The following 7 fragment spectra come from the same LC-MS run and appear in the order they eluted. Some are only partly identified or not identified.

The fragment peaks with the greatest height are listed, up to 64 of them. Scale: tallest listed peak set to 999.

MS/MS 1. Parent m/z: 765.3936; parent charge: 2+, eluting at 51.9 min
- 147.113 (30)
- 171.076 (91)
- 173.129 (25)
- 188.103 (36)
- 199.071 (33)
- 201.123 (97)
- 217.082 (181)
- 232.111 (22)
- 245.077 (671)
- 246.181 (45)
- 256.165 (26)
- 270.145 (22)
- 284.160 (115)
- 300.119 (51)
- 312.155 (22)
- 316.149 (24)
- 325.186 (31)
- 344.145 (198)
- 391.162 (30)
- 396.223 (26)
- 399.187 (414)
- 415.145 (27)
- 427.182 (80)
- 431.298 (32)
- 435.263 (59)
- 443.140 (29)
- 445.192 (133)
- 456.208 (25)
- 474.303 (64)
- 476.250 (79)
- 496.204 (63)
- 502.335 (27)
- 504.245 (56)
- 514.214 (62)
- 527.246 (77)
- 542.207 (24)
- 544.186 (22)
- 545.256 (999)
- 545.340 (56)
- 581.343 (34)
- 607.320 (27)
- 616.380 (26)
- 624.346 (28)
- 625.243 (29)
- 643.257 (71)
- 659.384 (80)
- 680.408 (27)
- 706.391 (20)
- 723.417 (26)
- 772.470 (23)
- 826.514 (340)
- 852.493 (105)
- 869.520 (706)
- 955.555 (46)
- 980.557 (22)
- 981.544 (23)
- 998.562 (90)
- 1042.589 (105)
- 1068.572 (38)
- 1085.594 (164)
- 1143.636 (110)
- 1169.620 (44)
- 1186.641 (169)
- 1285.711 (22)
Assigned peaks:
- 147.113: y1
- 246.181: y2
- 474.303: y4
- 545.340: y5
- 659.384: y6
- 772.470: y7
- 869.520: y8
- 435.263: y8^2
- 998.562: y9
- 1085.594: y10
- 1186.641: y11
- 1285.711: y12
- 245.077: b2
- 344.145: b3
- 445.192: b4
- 852.493: y8-NH3
- 980.557: y9-H2O
- 981.544: y9-NH3
- 1068.572: y10-NH3
- 1169.620: y11-NH3
- 427.182: b4-H2O
- 514.214: b5-H2O
- 643.257: b6-H2O
- 217.082: a2
- 316.149: a3
- 173.129: internal-VT-CO
- 201.123: internal-VT
- 325.186: internal-PLN
- 396.223: internal-PLNA
- 624.346: internal-PLNAGK[Carbamyl]
Proposed sequence: DEVTSEPLNAGK[Carbamyl]VK
How sure: 0.90
Runners-up: n/a
Explained intensity: 52%

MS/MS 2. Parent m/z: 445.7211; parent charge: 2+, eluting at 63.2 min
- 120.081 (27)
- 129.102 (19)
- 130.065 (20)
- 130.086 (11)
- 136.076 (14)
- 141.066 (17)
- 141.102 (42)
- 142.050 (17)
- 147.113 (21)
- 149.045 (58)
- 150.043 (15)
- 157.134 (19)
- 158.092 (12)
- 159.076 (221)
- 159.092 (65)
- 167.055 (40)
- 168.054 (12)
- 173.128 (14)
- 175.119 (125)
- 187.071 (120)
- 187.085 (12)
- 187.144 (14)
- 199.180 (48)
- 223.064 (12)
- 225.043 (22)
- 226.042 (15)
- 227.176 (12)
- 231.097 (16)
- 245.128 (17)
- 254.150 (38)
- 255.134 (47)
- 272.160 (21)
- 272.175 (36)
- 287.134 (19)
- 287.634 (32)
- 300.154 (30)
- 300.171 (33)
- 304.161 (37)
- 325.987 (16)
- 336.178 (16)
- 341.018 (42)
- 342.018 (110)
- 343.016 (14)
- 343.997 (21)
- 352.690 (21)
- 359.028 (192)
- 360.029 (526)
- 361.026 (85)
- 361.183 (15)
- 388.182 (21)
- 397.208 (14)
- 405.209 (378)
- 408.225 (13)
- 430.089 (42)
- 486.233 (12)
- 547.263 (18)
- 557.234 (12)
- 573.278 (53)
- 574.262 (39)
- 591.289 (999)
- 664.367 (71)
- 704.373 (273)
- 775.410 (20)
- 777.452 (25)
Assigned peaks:
- 175.119: y1
- 304.161: y2
- 405.209: y3
- 591.289: y4
- 704.373: y5
- 352.690: y5^2
- 775.410: y6
- 187.071: b2
- 300.154: b3
- 486.233: b4
- 158.092: y1-NH3
- 287.134: y2-NH3
- 388.182: y3-NH3
- 573.278: y4-H2O
- 574.262: y4-NH3
- 287.634: y4-NH3^2
- 159.076: a2
- 272.160: a3
- 231.097: internal-TE
- 272.175: internal-IW-CO
- 300.171: internal-IW
- 159.092: imm W
Proposed sequence: DAIWTER
How sure: 0.99
Runners-up: n/a
Explained intensity: 59%

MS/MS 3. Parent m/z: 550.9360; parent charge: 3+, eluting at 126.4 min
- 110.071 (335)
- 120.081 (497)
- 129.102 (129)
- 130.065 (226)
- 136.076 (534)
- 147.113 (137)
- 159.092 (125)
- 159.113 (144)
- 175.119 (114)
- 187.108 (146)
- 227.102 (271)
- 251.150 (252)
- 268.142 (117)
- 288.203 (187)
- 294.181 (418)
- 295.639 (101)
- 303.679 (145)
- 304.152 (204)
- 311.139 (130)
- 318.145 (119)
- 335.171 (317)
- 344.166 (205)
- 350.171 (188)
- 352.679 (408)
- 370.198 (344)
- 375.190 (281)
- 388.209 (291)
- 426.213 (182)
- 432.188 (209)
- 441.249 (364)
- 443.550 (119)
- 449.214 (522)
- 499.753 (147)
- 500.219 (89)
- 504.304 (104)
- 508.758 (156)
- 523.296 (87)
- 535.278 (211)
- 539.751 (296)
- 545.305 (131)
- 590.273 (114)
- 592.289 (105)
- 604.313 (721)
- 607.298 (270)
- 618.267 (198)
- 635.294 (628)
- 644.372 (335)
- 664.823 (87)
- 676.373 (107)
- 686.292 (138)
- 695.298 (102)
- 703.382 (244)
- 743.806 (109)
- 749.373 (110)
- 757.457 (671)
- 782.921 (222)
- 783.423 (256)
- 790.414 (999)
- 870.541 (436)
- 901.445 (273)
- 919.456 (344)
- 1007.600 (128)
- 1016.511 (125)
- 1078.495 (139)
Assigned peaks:
- 147.113: y1
- 294.181: y2
- 441.249: y3
- 604.313: y4
- 703.382: y5
- 790.414: y6
- 919.456: y7
- 1016.511: y8
- 508.758: y8^2
- 335.171: b2
- 449.214: b3
- 635.294: b4
- 129.102: y1-H2O
- 901.445: y7-H2O
- 499.753: y8-H2O^2
- 432.188: b3-NH3
- 618.267: b4-NH3
- 607.298: a4
- 159.113: internal-SV-CO
- 187.108: internal-SV
- 227.102: internal-PE
- 311.139: internal-YF
- 350.171: internal-SVY
- 120.081: imm F
- 136.076: imm Y
- 159.092: imm W
Proposed sequence: YK[Carbamyl]NWPESVYFFK
How sure: 0.45
Runners-up: [Carbamyl]-YKNWPESVYFFK (0.40)
Positional isomers that this scan does not fully resolve.

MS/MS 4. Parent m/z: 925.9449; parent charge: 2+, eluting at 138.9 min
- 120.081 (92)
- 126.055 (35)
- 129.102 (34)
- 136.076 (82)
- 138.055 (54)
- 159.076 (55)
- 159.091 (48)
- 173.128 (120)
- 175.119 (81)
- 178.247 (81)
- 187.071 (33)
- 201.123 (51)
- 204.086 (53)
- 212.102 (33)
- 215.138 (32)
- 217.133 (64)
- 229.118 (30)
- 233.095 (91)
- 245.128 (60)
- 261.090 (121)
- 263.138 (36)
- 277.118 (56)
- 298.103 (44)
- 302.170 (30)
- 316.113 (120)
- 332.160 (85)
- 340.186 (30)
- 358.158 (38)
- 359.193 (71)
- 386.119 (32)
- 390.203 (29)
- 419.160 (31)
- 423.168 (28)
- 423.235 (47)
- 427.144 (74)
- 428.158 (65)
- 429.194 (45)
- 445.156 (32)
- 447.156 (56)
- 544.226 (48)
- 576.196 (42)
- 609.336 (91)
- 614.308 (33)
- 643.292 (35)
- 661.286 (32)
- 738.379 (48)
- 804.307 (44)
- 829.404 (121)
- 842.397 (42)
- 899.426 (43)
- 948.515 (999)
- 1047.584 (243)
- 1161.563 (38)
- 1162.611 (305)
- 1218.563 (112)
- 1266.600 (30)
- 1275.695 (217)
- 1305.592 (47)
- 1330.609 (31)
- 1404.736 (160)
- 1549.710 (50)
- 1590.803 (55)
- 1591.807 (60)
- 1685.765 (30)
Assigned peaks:
- 175.119: y1
- 423.235: y3
- 609.336: y5
- 738.379: y6
- 948.515: y8
- 1047.584: y9
- 1162.611: y10
- 1275.695: y11
- 1404.736: y12
- 1590.803: y14
- 261.090: b2
- 447.156: b4
- 576.196: b5
- 804.307: b7
- 233.095: a2
- 419.160: a4
- 159.076: internal-N[Deamidated]A-CO
- 187.071: internal-N[Deamidated]A
- 201.123: internal-LD-CO
- 229.118: internal-LD
- 298.103: internal-EN[Deamidated]A-H2O
- 316.113: internal-EN[Deamidated]A
- 340.186: internal-PIQ[Deamidated]
- 445.156: internal-EN[Deamidated]AE
- 120.081: imm F
- 1591.807: y14 isotope
Proposed sequence: MEN[Deamidated]AELDVPIQ[Deamidated]SVFTR
How sure: 0.95
Runners-up: n/a
Explained intensity: 62%

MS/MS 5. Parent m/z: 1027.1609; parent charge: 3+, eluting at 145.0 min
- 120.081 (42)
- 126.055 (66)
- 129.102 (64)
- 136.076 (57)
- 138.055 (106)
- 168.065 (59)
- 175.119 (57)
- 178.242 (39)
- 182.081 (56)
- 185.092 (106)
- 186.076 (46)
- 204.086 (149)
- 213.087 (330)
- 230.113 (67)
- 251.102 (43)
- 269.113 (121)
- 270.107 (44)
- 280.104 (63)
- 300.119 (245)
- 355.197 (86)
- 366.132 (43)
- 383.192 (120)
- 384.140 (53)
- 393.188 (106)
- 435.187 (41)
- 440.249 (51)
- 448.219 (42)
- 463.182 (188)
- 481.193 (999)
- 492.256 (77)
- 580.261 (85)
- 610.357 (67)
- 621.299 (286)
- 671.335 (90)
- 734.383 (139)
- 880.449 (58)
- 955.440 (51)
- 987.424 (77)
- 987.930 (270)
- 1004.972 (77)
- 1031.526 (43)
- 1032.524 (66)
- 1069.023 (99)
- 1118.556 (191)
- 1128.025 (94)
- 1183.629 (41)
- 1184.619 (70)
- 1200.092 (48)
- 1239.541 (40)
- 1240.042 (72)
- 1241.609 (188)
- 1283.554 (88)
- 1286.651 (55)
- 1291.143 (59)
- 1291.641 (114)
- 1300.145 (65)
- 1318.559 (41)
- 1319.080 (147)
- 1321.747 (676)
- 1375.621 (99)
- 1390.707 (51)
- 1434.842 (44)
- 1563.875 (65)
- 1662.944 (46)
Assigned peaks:
- 182.081: y1
- 269.113: y2
- 384.140: y3
- 481.193: y4
- 580.261: y5
- 440.249: b4
- 610.357: b6
- 1069.023: b19^2
- 1118.556: b20^2
- 1200.092: b21^2
- 1300.145: b23^2
- 251.102: y2-H2O
- 366.132: y3-H2O
- 463.182: y4-H2O
- 1241.609: b22-H2O^2
- 1291.143: b23-H2O^2
- 1291.641: b23-NH3^2
- 270.107: internal-PDG
- 300.119: internal-PDS
- 355.197: internal-GLPS
- 383.192: internal-PDGL
- 136.076: imm Y
Proposed sequence: KVPDGLPSALEQLYMEHNNVYTVPDSY
How sure: 0.90
Runners-up: n/a
Explained intensity: 42%

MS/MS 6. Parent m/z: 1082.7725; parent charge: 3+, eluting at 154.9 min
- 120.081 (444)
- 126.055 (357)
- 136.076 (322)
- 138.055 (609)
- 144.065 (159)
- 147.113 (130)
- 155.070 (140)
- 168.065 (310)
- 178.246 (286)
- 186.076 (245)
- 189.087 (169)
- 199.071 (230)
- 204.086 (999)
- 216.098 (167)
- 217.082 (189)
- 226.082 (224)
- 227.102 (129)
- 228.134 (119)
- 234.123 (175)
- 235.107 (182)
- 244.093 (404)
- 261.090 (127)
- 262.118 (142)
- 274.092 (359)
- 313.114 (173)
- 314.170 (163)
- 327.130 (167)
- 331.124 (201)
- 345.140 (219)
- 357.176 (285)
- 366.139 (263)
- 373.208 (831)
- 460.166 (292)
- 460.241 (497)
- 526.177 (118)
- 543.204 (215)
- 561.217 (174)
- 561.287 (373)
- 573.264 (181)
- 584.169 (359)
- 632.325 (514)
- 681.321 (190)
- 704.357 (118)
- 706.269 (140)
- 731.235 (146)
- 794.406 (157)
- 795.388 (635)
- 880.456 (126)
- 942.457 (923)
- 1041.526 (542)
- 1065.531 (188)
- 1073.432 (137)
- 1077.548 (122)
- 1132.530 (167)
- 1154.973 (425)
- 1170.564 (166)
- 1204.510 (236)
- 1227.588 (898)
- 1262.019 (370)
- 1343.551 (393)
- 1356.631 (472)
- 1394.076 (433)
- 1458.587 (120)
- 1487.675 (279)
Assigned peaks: none
Proposed sequence: unassigned

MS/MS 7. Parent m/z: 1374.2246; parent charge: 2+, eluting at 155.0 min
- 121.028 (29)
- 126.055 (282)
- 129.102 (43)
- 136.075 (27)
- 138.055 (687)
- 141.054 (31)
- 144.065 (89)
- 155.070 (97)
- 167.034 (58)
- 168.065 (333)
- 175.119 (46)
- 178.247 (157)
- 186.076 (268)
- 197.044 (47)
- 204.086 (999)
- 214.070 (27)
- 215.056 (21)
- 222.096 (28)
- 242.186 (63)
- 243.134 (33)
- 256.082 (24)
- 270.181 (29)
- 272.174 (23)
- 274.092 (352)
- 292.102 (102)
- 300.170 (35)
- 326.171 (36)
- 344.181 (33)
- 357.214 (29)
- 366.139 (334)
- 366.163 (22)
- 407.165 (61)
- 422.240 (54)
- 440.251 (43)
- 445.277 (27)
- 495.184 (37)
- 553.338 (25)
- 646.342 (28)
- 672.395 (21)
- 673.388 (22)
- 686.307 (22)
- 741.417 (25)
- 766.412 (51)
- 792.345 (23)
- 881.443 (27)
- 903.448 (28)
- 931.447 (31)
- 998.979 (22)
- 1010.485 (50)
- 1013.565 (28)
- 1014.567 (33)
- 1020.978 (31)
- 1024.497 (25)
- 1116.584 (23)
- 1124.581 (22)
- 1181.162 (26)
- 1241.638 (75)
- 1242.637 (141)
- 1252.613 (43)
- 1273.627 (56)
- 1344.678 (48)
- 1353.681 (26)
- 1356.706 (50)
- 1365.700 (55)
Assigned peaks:
- 175.119: y1
- 766.412: y6
- 881.443: y7
- 1010.485: y8
- 1252.613: y10
- 1365.700: y11
- 270.181: b2
- 357.214: b3
- 672.395: b6
- 1013.565: b9
- 440.251: b4-H2O
- 553.338: b5-H2O
- 129.102: a1
- 242.186: a2
- 1014.567: b9 isotope
Proposed sequence: [Carbamidomethyl]-VISTITNNIQQIIEIEDTFETLR
How sure: 0.40
Runners-up: something else (0.60)

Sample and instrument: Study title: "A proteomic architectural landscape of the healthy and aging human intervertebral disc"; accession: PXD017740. The analysed material came from Homo sapiens. Conditions of this sample: material: intervertebral disc; extract: 4M guanidine hydrochloride extract, tryptic peptides; fraction: high pH reversed-phase fraction 2. Digestion enzyme: trypsin. Tandem mass spectra were obtained on Orbitrap Fusion Lumos by means of HCD fragmentation.